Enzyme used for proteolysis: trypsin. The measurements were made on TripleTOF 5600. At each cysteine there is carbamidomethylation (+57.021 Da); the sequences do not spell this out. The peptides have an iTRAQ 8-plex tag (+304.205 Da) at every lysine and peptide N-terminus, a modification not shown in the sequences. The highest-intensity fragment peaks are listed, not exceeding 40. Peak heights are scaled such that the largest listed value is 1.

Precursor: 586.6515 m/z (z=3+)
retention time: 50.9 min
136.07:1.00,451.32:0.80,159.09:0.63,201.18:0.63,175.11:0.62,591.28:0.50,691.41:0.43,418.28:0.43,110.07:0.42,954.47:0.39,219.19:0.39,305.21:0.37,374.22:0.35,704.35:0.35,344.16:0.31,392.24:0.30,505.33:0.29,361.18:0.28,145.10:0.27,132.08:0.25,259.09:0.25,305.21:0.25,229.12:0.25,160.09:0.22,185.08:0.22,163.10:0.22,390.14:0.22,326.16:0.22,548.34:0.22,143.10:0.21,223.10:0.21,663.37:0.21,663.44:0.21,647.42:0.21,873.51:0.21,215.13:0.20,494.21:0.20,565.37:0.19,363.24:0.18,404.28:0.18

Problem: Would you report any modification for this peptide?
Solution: Yes, it carries deamidation on Q9.

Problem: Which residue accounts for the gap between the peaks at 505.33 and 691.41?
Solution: The separation is 186.08, consistent with tryptophan (W) at residue mass 186.08.

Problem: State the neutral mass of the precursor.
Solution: 1756.933 Da, calculated as (m/z − 1.00728) × 3.

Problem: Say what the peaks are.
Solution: 361.18 -> y_3 | 591.28 -> y_5 | 704.35 -> y_6 | 954.47 -> y_8 | 392.24 -> b_1 | 505.33 -> b_2 | 691.41 -> b_3 | 344.16 -> y_3-NH3 | 873.51 -> b_5-H2O | 136.07 -> Imm-Y | 305.21 -> cleaved tag

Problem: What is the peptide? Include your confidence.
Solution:
  SIWISYLTQ[+0.9840]ADR (confident, 98%)